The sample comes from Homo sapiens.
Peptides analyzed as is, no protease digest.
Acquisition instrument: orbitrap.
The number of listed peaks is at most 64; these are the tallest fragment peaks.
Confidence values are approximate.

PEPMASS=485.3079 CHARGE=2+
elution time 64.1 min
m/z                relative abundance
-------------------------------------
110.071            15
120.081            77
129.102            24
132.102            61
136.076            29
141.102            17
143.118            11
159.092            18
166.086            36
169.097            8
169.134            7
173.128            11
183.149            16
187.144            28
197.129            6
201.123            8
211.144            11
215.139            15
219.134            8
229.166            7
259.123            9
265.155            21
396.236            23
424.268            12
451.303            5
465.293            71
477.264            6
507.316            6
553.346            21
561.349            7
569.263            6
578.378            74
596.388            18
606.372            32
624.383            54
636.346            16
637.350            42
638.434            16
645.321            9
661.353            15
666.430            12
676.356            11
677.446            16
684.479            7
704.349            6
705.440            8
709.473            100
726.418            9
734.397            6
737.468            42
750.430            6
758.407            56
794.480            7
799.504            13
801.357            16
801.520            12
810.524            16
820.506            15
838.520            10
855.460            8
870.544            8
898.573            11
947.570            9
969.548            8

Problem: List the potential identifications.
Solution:
1) APVRISITL, 0.99

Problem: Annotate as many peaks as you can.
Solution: 132.102 [y1], 141.102 [a2], 169.097 [b2], 215.139 [y2-H2O], 424.268 [b4], 553.346 [internal PVRIS], 596.388 [a6], 606.372 [b6-H2O], 624.383 [b6], 666.430 [internal PVRISI], 709.473 [a7], 737.468 [b7], 801.520 [y7], 810.524 [a8], 820.506 [b8-H2O], 838.520 [b8], 898.573 [y8]

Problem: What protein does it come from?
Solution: Protein FAM210B, mitochondrial (FAM210B, Q96KR6), residues 161 to 169.

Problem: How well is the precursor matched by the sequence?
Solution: From the calculated m/z, 485.3082, an error of -0.6 ppm follows.